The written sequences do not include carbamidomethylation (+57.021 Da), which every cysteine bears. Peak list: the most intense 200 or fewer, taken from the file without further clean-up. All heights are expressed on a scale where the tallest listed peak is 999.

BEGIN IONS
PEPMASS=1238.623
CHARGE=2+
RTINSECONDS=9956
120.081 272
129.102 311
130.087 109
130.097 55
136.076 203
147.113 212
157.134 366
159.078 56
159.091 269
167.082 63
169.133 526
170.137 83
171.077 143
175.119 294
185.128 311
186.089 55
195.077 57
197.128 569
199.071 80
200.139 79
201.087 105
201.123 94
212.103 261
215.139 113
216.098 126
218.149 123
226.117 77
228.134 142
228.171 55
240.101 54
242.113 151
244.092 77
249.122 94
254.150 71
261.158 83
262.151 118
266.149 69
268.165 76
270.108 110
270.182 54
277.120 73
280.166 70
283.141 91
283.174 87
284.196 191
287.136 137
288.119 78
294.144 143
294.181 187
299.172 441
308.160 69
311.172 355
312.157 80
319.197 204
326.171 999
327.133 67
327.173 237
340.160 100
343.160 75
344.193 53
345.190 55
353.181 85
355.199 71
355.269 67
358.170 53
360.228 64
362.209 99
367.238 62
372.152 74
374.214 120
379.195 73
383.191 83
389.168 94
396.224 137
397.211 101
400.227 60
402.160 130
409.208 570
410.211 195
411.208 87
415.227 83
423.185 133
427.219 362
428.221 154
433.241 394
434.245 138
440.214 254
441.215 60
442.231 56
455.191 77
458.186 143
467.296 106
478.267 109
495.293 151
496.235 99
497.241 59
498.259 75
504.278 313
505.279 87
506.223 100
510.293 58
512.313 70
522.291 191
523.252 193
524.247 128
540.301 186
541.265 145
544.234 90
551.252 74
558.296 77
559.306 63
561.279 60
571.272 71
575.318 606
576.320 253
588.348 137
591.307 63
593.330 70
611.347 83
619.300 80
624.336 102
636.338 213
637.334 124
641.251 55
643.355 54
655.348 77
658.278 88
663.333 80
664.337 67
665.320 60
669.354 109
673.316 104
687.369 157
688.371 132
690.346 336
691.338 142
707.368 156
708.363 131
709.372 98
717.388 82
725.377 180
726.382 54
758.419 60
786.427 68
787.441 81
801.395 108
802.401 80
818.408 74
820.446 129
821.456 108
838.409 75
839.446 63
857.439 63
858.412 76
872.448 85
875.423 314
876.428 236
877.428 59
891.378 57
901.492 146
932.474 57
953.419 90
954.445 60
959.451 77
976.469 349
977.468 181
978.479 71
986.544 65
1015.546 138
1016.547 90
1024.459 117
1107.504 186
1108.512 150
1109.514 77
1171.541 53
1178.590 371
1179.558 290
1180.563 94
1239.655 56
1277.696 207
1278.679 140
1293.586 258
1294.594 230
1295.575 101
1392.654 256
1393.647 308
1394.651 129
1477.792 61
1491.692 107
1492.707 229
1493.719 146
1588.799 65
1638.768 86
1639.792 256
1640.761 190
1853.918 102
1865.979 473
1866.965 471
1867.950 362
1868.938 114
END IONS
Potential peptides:
#1 AINPVETLFVVDAMTGQDAANTAK (0.99)
Modified residues: none | Molecular formula: C107H174N28O37S | Bonds covered: 20 of 23 | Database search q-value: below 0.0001 | Protein: Signal recognition particle protein (ffh, B4EUW3) | Position in protein: 211-234 | Neutral mass: 2475.231 Da | Order not shown by the fragments: A1-I2, F9-V10, D12-A13
What each peak is:
326.171 PVE internal
575.318 y6
299.172 b3
433.241 y4
157.134 a2
427.219 PVET internal
311.172 NPV internal
976.469 y10
690.346 y7
875.423 y9
504.278 y5
185.128 b2
129.102 y1-H2O
1393.647 y14 M+1
120.081 immonium F
1293.586 y13
1392.654 y14
440.214 NPVE internal
576.320 y6 M+1
327.173 PVE internal M+1
876.428 y9 M+1
1294.594 y13 M+1
147.113 y1
319.197 y3
540.301 PVETL internal
1107.504 y11
977.468 y10 M+1
725.377 b7
687.369 PVETLF internal
707.368 b7-H2O
428.221 PVET internal M+1
495.293 b5
1108.512 y11 M+1
434.245 y4 M+1
287.136 TGQ internal
396.224 b4
688.371 PVETLF internal M+1
402.160 TGQD internal
820.446 b8-H2O
1394.651 y14 M+2
218.149 y2
130.087 y1-NH3
478.267 b5-NH3
821.456 b8-H2O M+1
467.296 a5
673.316 y7-NH3
624.336 b6
362.209 TLF internal
201.123 y2-NH3
505.279 y5 M+1
1638.768 y16
415.227 y4-H2O
200.139 y2-H2O
959.451 y10-NH3
1109.514 y11 M+2
558.296 y6-NH3
818.408 y8
372.152 GQDA internal
379.195 b4-NH3
978.479 y10 M+2
308.160 PVE-H2O internal
360.228 LFV internal
441.215 NPVE internal M+1
877.428 y9 M+2
726.382 b7 M+1
358.170 AANT internal

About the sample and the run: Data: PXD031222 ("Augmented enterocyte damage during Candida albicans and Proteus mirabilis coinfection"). Organisms in this study: Candida albicans and Proteus mirabilis HI4320. The study asks why coinfection of enterocytes with Candida albicans and Proteus mirabilis causes more host cell damage than either microbe alone. For proteomics, P. mirabilis was grown in plain cell culture medium (KBM) or in Candida-conditioned KBM (CCM) for 5 h. Bacterial pellets (proteome) and supernatants (secretome) were analysed to compare hemolysin HpmA abundance. Sample details: strain: HI4320; medium: KBM cell culture medium; treatment: none (unconditioned medium); time: 5 h. The proteins were cleaved with trypsin. Data were collected on Q Exactive HF.